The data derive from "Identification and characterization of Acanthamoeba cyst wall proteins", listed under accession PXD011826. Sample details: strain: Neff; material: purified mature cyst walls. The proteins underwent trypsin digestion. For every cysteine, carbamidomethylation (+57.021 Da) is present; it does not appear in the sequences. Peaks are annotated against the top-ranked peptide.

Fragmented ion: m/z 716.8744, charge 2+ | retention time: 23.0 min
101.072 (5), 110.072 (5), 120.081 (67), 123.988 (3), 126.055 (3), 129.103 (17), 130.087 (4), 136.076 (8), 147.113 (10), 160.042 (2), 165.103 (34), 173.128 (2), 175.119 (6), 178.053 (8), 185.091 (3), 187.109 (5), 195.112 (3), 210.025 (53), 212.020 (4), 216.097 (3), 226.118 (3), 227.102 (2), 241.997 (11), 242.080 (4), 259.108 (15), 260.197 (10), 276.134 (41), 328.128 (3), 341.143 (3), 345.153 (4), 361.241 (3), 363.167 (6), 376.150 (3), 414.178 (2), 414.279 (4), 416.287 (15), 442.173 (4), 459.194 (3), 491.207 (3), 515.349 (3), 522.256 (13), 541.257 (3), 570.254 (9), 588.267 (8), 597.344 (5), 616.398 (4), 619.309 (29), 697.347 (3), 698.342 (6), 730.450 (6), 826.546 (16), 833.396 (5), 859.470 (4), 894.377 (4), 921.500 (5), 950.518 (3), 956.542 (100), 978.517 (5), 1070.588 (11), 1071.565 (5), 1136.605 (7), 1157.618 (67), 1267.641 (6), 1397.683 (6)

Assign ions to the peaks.
101.07 is Q immonium, 120.08 is F immonium, 129.10 is y1-H2O, 130.09 is y1-NH3, 147.11 is y1, 216.10 is int QS, 227.10 is int PE, 259.11 is b2-NH3, 260.20 is y2, 276.13 is b2, 341.14 is int NPE, 345.15 is b3-H2O, 363.17 is b3, 416.29 is y4, 616.40 is y6, 730.45 is y7, 956.54 is y9, 1070.59 is y10, 1157.62 is y11

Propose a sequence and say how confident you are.
FQSNPENTVGVLK - 99%